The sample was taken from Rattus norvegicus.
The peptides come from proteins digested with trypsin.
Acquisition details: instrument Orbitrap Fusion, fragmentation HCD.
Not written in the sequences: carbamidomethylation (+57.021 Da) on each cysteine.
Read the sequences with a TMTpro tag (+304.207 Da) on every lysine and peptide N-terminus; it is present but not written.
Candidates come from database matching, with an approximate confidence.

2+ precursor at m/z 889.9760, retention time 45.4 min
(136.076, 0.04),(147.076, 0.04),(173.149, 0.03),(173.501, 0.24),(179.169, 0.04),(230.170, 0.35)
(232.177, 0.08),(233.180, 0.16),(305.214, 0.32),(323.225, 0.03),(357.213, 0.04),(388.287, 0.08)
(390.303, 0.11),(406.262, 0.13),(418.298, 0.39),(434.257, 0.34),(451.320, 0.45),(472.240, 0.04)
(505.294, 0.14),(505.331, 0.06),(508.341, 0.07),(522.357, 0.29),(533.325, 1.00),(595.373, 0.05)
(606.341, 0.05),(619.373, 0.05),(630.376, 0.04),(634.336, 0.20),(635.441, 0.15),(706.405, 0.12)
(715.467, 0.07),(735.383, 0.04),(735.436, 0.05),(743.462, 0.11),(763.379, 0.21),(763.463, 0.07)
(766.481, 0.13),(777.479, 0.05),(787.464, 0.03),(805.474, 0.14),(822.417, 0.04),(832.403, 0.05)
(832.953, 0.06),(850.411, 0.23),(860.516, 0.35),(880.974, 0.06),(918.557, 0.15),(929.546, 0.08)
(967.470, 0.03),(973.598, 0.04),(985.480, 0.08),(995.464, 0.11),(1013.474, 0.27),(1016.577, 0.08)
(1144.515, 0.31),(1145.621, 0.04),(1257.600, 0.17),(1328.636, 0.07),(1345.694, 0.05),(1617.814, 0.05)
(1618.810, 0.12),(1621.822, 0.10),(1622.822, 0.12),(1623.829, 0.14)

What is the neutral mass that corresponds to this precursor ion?
1777.937 Da [(m/z − 1.00728) × 2].

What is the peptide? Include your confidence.
EAEESYMLAK
Match confidence: 99%

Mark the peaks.
ion	m/z
imm. Y	136.076
whole tag	305.214
a1	406.262
b1	434.257
y1	451.320
b2	505.294
y2-NH3	505.331
y2	522.357
a3	606.341
b3	634.336
y3	635.441
a4	735.383
b4	763.379
y4	766.481
a5	822.417
b5-H2O	832.403
b5	850.411
p-H2O++	880.974
y5	929.546
a6	985.480
b6-H2O	995.464
b6	1013.474
y6	1016.577
b7	1144.515
y7	1145.621
b8	1257.600
b9	1328.636
y9	1345.694
Looks chimeric with: TVNSVLPPASGK [z=2] - y2 508.341, y3 595.373, b3 619.373, b4 706.405, y5 763.463, b5 805.474, y6 860.516, b6 918.557, y7 973.598